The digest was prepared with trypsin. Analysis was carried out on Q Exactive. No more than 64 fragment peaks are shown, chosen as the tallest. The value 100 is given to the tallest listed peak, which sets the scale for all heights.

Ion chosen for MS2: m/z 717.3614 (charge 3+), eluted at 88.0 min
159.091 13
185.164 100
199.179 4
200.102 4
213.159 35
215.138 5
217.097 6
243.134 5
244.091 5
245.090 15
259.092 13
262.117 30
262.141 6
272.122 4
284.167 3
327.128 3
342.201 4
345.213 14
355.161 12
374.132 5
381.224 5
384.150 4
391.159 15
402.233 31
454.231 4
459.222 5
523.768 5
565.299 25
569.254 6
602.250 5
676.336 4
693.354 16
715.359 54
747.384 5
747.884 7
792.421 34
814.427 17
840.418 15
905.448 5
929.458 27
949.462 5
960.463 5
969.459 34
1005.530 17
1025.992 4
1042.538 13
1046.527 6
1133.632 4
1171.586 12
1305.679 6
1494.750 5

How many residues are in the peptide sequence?
19 residues.

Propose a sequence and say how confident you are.
VIEEWSTGDKNVVQYGPTK, secure, 99%

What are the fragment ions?
y3 = 345.213 | y4 = 402.233 | y5 = 565.299 | y6 = 693.354 | y7 = 792.421 | y9 = 1005.530 | y10 = 1133.632 | y12 = 1305.679 | y14++ = 747.384 | y15++ = 840.418 | y17++ = 969.459 | y18++ = 1025.992 | b2 = 213.159 | b3 = 342.201 | y17-H2O++ = 960.463 | a2 = 185.164 | IE-CO internal = 215.138 | IE internal = 243.134 | EE internal = 259.092 | imm W = 159.091 | y14++ isotope = 747.884
Probable co-eluting peptide: FNELDVPEQVDK/2 at m/z 716.85, with b2 = 262.117 | b3 = 391.159 | y6 = 715.359 | y7 = 814.427 | y8 = 929.458 | y9 = 1042.538 | y10 = 1171.586